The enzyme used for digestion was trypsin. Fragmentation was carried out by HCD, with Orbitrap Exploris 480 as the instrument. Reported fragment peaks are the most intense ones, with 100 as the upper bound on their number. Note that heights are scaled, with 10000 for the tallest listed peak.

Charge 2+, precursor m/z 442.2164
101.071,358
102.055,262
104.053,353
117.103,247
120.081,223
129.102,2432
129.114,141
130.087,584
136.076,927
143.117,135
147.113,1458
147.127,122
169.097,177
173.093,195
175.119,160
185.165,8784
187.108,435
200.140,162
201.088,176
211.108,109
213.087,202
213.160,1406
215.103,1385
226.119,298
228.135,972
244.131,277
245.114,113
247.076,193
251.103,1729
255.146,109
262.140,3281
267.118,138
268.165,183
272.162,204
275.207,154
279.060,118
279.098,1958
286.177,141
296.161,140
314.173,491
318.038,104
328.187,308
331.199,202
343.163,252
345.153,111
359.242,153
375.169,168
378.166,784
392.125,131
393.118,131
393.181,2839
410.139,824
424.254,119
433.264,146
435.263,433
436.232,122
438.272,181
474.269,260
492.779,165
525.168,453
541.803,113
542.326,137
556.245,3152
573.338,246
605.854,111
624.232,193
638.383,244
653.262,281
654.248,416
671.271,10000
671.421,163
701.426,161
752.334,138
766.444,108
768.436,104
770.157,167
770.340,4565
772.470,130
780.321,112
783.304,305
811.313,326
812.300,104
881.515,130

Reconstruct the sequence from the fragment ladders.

With a charge of 2+, the precursor at m/z 442.2164 amounts to 882.418 Da as a neutral molecule.

y series, reading in from the C-terminus, initial value water plus a proton (19.018):
y1 147.113: +128.095 = K
y2 262.140: +115.027 = D
y3 393.181: +131.041 = M
y4 556.245: +163.064 = Y
y5 671.271: +115.026 = D
y6 770.340: +99.069 = V
Last y -> MH+ (whole peptide): 113.09 = L/I

From a start of one proton (1.007), the b ions read from the N-terminal end:
b2 213.160: +212.153 = possibly L/I + V (order not shown)
b3 328.187: +115.027 = D

Result: LVDYMDK, 882.416 Da (calculated). These steps cannot tell L from I.

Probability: 99%
Identified fragments: 104.053 = imm(M); 129.102 = y1-H2O; 130.087 = y1-NH3; 136.076 = imm(Y); 147.113 = y1; 185.165 = a2; 187.108 = internal VD-CO; 213.160 = b2; 215.103 = internal VD; 244.131 = y2-H2O; 245.114 = y2-NH3; 247.076 = internal MD; 251.103 = internal DY-CO; 262.140 = y2; 279.098 = internal DY; 328.187 = b3; 375.169 = y3-H2O; 378.166 = internal VDY; 393.181 = y3; 410.139 = internal DYM; 525.168 = internal DYMD; 556.245 = y4; 653.262 = y5-H2O; 654.248 = y5-NH3; 671.271 = y5; 752.334 = y6-H2O; 770.340 = y6